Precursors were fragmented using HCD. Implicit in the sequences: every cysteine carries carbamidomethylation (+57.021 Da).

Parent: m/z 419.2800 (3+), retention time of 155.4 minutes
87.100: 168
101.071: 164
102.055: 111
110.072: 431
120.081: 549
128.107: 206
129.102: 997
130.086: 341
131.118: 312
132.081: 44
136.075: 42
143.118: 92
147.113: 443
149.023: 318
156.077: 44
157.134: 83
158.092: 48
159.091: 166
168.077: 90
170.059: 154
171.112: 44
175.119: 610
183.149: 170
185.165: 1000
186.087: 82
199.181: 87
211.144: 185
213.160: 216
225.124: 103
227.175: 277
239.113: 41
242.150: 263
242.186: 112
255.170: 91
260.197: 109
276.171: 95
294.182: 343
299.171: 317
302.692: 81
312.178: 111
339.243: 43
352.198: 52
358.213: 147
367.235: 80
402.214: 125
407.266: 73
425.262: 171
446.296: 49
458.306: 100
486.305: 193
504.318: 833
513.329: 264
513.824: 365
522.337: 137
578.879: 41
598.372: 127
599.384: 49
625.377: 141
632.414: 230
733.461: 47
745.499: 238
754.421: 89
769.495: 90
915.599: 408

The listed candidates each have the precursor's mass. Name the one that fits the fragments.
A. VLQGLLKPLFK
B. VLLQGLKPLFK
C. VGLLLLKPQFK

A; VLQGLLKPLFK. For the b and y ions, the match counts are 11 for A, 9 for B and 3 for C.

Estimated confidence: highly likely
Peak assignments: 101.071: imm Q; 120.081: imm F; 129.102: y1-H2O; 130.086: y1-NH3; 143.118: internal GL-CO; 147.113: y1; 158.092: internal QG-CO; 171.112: internal GL; 183.149: internal PL-CO; 185.165: a2; 186.087: internal QG; 199.181: internal LL-CO; 211.144: internal PL; 213.160: b2; 227.175: internal LL; 242.150: internal LQ; 242.186: internal LK; 276.171: y2-H2O; 294.182: y2; 299.171: internal LQG; 358.213: internal PLF; 407.266: y3; 458.306: y8^2; 486.305: y4-H2O; 504.318: y4; 513.824: y9-NH3^2; 522.337: y9^2; 578.879: y10^2; 632.414: y5; 745.499: y6; 915.599: y8